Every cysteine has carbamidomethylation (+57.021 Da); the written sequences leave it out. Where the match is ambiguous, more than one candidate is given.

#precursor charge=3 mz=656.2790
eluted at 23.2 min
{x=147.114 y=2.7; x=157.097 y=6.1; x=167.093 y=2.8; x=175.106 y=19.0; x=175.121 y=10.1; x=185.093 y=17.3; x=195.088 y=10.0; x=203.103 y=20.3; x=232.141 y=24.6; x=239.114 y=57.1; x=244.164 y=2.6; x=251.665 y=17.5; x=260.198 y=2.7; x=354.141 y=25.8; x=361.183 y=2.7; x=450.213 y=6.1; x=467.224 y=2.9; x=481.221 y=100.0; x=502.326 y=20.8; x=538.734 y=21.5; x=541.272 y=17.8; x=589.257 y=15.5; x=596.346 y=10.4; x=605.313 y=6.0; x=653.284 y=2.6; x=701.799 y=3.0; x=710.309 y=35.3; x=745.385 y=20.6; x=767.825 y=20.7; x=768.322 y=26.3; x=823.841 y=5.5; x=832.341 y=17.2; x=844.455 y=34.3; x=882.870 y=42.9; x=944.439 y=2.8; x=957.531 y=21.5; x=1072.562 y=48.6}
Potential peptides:
  TTTEDNQTN(deam)GREEEEGR 99%
Modified residues: deamidation on N9; Elemental formula: C74H119N25O38; Precursor mass error: +0.2 ppm; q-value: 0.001; Measured neutral mass: 1965.815 Da
Peak annotations: 481.221 y8^2 | 882.870 y15^2 | 710.309 y12^2 | 768.322 y13^2 iso1 | 232.141 y2 | 538.734 y9^2 | 767.825 y13^2 | 203.103 b2 | 175.106 a2 | 185.093 b2-H2O | 832.341 y14^2 | 589.257 y10^2 | 175.121 y1 | 823.841 y14-NH3^2 | 701.799 y12-NH3^2 | 361.183 y3 | 653.284 y11^2

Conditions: Species sampled: Arabidopsis thaliana. Conditions of this sample: strain: Col-0; material: roots; treatment: naphthyl acetic acid; dose: 5 µM; time: 3 days after treatment (17 days growth); medium: 0.3x Murashige and Skoog, 1% sucrose, liquid; extract: anti-GFP co-immunoprecipitation of crosslinked microsomes. The sample was digested using trypsin. Recorded on Q Exactive.